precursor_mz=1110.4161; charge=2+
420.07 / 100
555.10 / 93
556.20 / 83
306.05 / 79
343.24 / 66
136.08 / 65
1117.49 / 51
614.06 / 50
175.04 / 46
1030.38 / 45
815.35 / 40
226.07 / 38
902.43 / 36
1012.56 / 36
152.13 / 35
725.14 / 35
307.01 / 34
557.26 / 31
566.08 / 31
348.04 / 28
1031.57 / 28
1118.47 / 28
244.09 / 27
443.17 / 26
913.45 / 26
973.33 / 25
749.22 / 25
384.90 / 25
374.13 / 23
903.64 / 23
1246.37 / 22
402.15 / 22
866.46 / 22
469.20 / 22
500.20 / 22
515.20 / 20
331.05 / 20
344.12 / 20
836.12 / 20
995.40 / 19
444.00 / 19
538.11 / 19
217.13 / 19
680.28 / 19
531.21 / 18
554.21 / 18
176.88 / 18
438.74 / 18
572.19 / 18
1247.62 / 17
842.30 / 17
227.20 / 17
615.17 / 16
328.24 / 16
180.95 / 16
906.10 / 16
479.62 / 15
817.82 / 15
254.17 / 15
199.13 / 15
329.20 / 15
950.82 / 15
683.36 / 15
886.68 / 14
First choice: ASQDTEDEESGASGSDSGS[Phospho]PAR
Match confidence: 90%
Not ruled out: ASQDTEDEESGASGSDS[Phospho]GSPAR - 10%
Too few site-determining ions to place the modification firmly.
Modifications: phosphorylation on S19 | Calculated mass: 2218.8135 Da | Mass error: +1.9 ppm | Intensity explained: 24% | Backbone bonds with an ion: 4 of 21 | Taxon: Mus musculus | Precursor neutral mass: 2218.818 Da | Order taken from the database: A1-D4, T5-S13, G14-S19, P20-A21
Marked peaks (best match): 343.24 y3; 1117.49 y13-H3PO4; 175.04 y1; 1030.38 y12-H3PO4; 815.35 y9-H3PO4; 902.43 y10-H3PO4; 1118.47 y13-H3PO4 M+1; 913.45 y9; 973.33 y11-H3PO4; 374.13 a4; 1246.37 y14-H3PO4; 402.15 b4; 469.20 y5-H3PO4

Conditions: Derived from Mus musculus. The experiment used Orbitrap Fusion Lumos as its mass spectrometer. Fragments were measured at unit resolution, so match them within 0.5 m/z.